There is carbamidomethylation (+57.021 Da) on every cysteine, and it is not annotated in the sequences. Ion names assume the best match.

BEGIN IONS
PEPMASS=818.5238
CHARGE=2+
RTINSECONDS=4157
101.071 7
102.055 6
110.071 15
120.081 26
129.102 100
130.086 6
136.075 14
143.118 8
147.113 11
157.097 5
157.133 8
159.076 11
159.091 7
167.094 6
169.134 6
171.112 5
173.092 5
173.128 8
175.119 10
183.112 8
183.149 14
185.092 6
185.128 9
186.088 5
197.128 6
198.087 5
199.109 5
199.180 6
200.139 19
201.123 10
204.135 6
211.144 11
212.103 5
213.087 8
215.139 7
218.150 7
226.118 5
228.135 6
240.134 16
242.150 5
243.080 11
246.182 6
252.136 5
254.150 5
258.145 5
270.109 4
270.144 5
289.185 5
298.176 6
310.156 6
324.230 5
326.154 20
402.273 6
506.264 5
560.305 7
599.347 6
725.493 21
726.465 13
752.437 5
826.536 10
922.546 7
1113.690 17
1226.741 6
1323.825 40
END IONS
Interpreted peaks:
- y(1), 147.113
- y(2), 218.150
- y(3), 289.185
- y(4), 402.273
- y(7), 725.493
- y(8), 826.536
- y(11), 1113.690
- y(13), 1323.825
- y(14)^2, 726.465
- b(2), 185.128
- y(1)-H2O, 129.102
- y(1)-NH3, 130.086
- y(2)-H2O, 200.139
- y(2)-NH3, 201.123
- a(2), 157.133
- internal PLS, 298.176
- internal PLI, 324.230
Peptide candidates:
1) LAKPLSSLTPLILAAK: moderate, 70%
2) LAKPLSSLTPLIIAAK: very low, 30%

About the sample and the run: Derived from Mus musculus. The sample: material: keratinocytes; genotype: Cre-inducible TurboID-MAP3K1 transgenic. Proteolytic enzyme: trypsin. Mass spectrometer Orbitrap Eclipse, fragmentation HCD.